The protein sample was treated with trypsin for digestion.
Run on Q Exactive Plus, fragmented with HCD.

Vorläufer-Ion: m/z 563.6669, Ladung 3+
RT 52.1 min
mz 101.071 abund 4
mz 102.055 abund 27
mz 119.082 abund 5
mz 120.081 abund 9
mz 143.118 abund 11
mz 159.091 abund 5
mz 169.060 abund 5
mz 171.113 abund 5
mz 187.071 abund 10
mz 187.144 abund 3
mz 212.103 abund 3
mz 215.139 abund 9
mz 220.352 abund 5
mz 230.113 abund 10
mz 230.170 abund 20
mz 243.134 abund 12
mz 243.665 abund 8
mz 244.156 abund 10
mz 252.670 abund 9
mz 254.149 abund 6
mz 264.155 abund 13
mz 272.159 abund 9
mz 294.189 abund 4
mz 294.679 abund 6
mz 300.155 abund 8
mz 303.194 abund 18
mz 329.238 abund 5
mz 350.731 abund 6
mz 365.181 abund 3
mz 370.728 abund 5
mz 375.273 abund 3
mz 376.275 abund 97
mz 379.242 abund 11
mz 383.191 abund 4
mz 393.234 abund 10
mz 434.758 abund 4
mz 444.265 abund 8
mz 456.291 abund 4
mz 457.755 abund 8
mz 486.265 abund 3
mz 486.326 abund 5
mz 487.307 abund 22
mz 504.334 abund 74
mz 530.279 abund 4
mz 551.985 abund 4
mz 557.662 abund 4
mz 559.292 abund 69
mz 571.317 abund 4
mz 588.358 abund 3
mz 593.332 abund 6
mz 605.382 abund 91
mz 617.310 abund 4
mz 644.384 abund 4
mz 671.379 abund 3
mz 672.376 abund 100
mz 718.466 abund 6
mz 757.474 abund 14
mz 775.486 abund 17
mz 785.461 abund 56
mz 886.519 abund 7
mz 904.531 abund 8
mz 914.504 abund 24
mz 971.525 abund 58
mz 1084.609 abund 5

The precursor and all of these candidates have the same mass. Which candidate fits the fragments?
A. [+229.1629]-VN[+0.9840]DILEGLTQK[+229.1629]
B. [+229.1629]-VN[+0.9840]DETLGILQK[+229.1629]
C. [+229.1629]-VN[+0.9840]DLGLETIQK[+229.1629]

A. Series b and y, matched ions: 16 for A, 6 for B and 9 for C.

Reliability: firm
Peak assignments: 101.071 (immonium Q), 102.055 (immonium E), 143.118 (int GL-CO), 169.060 (int EG-H2O), 171.113 (int GL), 187.071 (int EG), 187.144 (int LT-CO), 212.103 (int TQ-H2O), 215.139 (int LT), 230.113 (int TQ), 230.170 (whole tag), 243.134 (int LE), 244.156 (y2-NH3^2+), 252.670 (y2^2+), 254.149 (int GLT-H2O), 272.159 (int GLT), 294.189 (y3-H2O^2+), 294.679 (y3-NH3^2+), 300.155 (int LEG), 303.194 (y3^2+), 329.238 (b1), 350.731 (y4-H2O^2+), 376.275 (y1), 379.242 (y5-H2O^2+), 444.265 (b2), 486.326 (y2-H2O), 487.307 (y2-NH3), 504.334 (y2), 557.662 (prec-H2O^3+), 559.292 (b3), 588.358 (y3-NH3), 605.382 (y3), 644.384 (a4), 672.376 (b4), 718.466 (y4), 757.474 (y5-H2O), 775.486 (y5), 785.461 (b5), 886.519 (y6-H2O), 904.531 (y6), 914.504 (b6), 971.525 (b7), 1084.609 (b8)